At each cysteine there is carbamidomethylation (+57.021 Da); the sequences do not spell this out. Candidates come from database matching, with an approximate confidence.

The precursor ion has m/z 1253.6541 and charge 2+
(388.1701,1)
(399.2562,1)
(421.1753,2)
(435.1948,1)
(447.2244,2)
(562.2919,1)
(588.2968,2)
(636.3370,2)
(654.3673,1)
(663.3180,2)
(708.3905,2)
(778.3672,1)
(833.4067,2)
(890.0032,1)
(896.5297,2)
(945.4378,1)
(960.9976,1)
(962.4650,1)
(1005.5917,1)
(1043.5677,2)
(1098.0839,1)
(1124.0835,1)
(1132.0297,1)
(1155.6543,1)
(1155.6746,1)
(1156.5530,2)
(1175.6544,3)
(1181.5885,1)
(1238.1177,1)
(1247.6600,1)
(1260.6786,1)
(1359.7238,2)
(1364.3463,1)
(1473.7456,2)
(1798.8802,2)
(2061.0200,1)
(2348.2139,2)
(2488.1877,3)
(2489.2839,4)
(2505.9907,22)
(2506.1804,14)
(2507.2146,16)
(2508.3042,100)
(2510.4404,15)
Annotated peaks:
| m/z | ion |
|---|---|
| 2348.2139 | y20 |
| 1043.5677 | y18^2+ |
| 833.4067 | b8 |
| 663.3180 | b6 |
| 708.3905 | y6 |
| 1473.7456 | b13 |
| 1359.7238 | b12 |
| 421.1753 | b4 |
| 1798.8802 | b16 |
| 1260.6786 | y11 |
Assignment: SAFDKNGIQWVINPLDEFALTK
Estimated probability: 0.90
Competing matches: none found
Calculated monoisotopic mass: 2505.2904 Da
Precursor mass error: +1.3 ppm
Backbone bonds with an ion: 8 of 21
Protein: Electron transfer flavoprotein subunit beta (D1631_11605, A0A3M7TG19)
Measured neutral mass: 2505.294 Da

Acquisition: The sample under study is from Chryseobacterium nematophagum. The sample: material: culture supernatant (secreted proteins); time: overnight culture; extract: TCA precipitation. Digestion protease: trypsin. Mass spectrometer: timsTOF HT.